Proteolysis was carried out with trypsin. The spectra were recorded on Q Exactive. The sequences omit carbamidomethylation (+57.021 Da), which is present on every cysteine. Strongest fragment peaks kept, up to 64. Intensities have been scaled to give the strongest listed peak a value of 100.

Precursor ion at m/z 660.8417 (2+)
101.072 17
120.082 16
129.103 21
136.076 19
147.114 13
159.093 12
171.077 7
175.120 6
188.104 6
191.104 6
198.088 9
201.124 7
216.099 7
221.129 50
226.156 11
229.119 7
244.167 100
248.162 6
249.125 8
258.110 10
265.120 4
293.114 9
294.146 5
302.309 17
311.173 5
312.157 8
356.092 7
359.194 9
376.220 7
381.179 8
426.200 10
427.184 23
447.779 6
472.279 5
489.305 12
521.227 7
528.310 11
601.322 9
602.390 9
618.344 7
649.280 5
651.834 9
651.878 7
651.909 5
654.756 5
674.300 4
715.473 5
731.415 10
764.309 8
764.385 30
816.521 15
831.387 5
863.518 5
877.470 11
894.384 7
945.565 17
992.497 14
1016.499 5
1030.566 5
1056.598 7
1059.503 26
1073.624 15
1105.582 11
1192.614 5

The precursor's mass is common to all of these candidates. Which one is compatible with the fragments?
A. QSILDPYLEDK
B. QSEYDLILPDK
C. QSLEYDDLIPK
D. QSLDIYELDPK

D - QSLDIYELDPK. b and y ions that find a matching peak: 6 for A, 6 for B, 6 for C and 11 for D.

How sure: 0.99
Explained peaks: a1 at 101.07 | y1-H2O at 129.10 | immonium Y at 136.08 | y1 at 147.11 | a2 at 188.10 | b2-H2O at 198.09 | internal-SL at 201.12 | b2 at 216.10 | y2-H2O at 226.16 | internal-LD at 229.12 | y2 at 244.17 | internal-YE-CO at 265.12 | internal-YE at 293.11 | b3-H2O at 311.17 | b3-NH3 at 312.16 | y3 at 359.19 | b4-H2O at 426.20 | b4-NH3 at 427.18 | y4 at 472.28 | internal-DIYE at 521.23 | y5 at 601.32 | p-H2O^2 at 651.83 | y6 at 764.39 | b7-H2O at 831.39 | y7 at 877.47 | y8 at 992.50 | b9-H2O at 1059.50 | y9 at 1105.58 | y10 at 1192.61